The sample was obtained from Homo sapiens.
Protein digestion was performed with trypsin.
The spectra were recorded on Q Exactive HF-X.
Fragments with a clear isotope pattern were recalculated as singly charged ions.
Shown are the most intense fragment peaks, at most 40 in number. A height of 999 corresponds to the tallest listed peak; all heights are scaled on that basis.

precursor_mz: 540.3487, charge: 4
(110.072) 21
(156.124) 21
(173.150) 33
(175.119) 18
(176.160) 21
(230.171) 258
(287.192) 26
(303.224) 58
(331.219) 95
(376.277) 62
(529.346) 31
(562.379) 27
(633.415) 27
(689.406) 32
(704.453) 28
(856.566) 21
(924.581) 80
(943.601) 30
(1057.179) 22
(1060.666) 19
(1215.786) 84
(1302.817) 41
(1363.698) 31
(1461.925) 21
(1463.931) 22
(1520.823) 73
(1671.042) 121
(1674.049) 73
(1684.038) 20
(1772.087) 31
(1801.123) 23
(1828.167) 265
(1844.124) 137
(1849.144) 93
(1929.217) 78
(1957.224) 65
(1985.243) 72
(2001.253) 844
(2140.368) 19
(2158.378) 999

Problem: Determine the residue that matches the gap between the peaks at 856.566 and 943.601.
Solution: For a gap of 87.035, the match is serine (S), with residue mass 87.032.

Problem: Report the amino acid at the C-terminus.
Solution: K (lysine).

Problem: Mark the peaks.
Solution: 376.28 -> y1+ +K[+229.1629], 562.38 -> y3+ +SV, 633.42 -> y4+ +A, 704.45 -> y5+ +A, 1215.79 -> y8+ +PGK[+229.1629], 1302.82 -> y9+ +S, 1828.17 -> y12+ +PAK[+229.1629], 331.22 -> b1+ +[+229.1629]-T, 856.57 -> b4+ +PAK[+229.1629], 943.60 -> b5+ +S, 1684.04 -> b11+, 303.22 -> a1+, 2158.38 -> precursor+, 230.17 -> intact tag

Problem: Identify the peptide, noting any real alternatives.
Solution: [+229.1629]-TPAK[+229.1629]SPGK[+229.1629]AASVK[+229.1629]
ID confidence: very high, 99%

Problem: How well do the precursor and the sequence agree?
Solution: Theory gives m/z 540.3487; the error is then 0.0 ppm.

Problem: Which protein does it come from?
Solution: Heterochromatin protein 1-binding protein 3 (HP1BP3, Q5SSJ5), residues 461 to 473.

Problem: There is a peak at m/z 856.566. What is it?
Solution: The peak at m/z 856.566 is the ion b4+, which here means the first 4 residues (TPAK), charge 1+.